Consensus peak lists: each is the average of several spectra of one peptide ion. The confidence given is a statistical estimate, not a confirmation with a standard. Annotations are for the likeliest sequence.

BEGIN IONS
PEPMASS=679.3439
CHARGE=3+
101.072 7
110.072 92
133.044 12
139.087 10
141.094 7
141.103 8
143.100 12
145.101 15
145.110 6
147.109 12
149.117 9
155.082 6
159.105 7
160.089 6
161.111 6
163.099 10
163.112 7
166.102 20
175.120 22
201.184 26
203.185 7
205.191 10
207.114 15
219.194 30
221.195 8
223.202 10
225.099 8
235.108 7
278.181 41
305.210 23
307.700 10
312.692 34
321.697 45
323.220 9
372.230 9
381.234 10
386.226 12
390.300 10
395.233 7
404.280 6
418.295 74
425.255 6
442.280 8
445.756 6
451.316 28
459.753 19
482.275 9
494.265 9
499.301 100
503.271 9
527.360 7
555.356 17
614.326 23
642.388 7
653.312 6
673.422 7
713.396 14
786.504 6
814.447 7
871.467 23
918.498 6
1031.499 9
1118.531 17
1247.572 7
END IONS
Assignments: 175.120 y1; 442.280 y4; 499.301 y5; 614.326 y6; 713.396 y7; 814.447 y8; 871.467 y9; 1031.499 y10; 1118.531 y11; 1247.572 y12; 418.295 b1; 555.356 b2; 278.181 b2++; 642.388 b3; 321.697 b3++; 395.233 b4++; 918.498 b5; 459.753 b5++; 503.271 b6++; 425.255 y4-NH3; 482.275 y5-NH3; 312.692 b3-H2O++; 386.226 b4-H2O++; 494.265 b6-H2O++; 653.312 b9-H2O++; 390.300 a1; 527.360 a2; 155.082 int. GP; 207.114 int. SF-CO; 225.099 int. HS; 235.108 int. SF; 110.072 imm. H; 133.044 imm. C(cam); 305.210 tag ion
Match: (itraq8)-IHSFESC(cam)GTVDGPGIR (0.99)
Mods: an iTRAQ 8-plex tag on the N-terminus and carbamidomethylation on C7
Chemical formula: C80[13C]7H138N25[15N]O28S
Calculated monoisotopic mass: 2035.0100 Da
Bond coverage: 13 of 15
Organism: Escherichia coli

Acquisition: Sample from Escherichia coli. Ions fragmented via HCD.